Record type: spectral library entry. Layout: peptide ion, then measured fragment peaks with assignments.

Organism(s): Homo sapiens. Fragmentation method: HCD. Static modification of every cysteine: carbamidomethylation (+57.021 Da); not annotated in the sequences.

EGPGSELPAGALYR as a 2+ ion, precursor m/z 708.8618
129.103 (int. 41)
136.076 (int. 31) immonium Y
155.082 (int. 52) internal GP
175.120 (int. 46) y1+
199.072 (int. 34)
242.115 (int. 33) internal PGS
266.114 (int. 62) b3-H2O+
268.166 (int. 26)
295.141 (int. 58)
305.993 (int. 66)
323.137 (int. 119) b4-H2O+
335.135 (int. 26)
337.024 (int. 153)
347.138 (int. 28)
353.147 (int. 35)
364.163 (int. 30)
371.158 (int. 60) internal PGSE
392.158 (int. 95)
410.168 (int. 53) b5-H2O+
417.221 (int. 27)
451.270 (int. 30) y3+
484.243 (int. 48) internal PGSEL
521.201 (int. 154)
539.213 (int. 48) b6-H2O+
554.283 (int. 38)
579.327 (int. 46) y5+
615.830 (int. 118) y12++
634.283 (int. 39)
650.368 (int. 36) y6+
652.293 (int. 42) b7-H2O+
670.304 (int. 35) b7+
747.418 (int. 999) y7+
779.345 (int. 76)
811.421 (int. 28)
860.502 (int. 231) y8+
892.429 (int. 48)
922.914 (int. 62)
989.546 (int. 126) y9+
1076.581 (int. 85) y10+
1133.601 (int. 63) y11+
Match confidence: 99%

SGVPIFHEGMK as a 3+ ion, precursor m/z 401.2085
110.072 (int. 147) immonium H
117.067 (int. 98) a2+
120.082 (int. 77) immonium F
129.103 (int. 234) y1-H2O+
130.087 (int. 125) y1-NH3+
145.062 (int. 168) b2+
147.114 (int. 143) y1+
183.151 (int. 999) internal PI-CO
199.109 (int. 63)
211.146 (int. 285) internal PI
244.131 (int. 83) b3+
257.142 (int. 60) internal FH-CO
267.110 (int. 108) internal HE
268.110 (int. 55)
285.137 (int. 266) internal FH
301.144 (int. 71) y5++
320.168 (int. 84) y8+++
324.132 (int. 48) internal HEG
335.177 (int. 175) y3+
341.175 (int. 98)
374.680 (int. 87) y6++
398.223 (int. 67) internal IFH
414.180 (int. 197) internal FHE
431.221 (int. 113) y7++
446.210 (int. 151) y4-H2O+
455.173 (int. 70) internal HEGM
464.221 (int. 308) y4+
471.198 (int. 90)
479.748 (int. 449) y8++
526.245 (int. 63)
584.286 (int. 45)
601.281 (int. 359) y5+
602.252 (int. 126)
681.342 (int. 75) internal PIFHEG
730.342 (int. 75) y6-H2O+
748.350 (int. 918) y6+
812.385 (int. 56)
861.434 (int. 315) y7+
863.434 (int. 69)
958.499 (int. 50)
Match confidence: 99%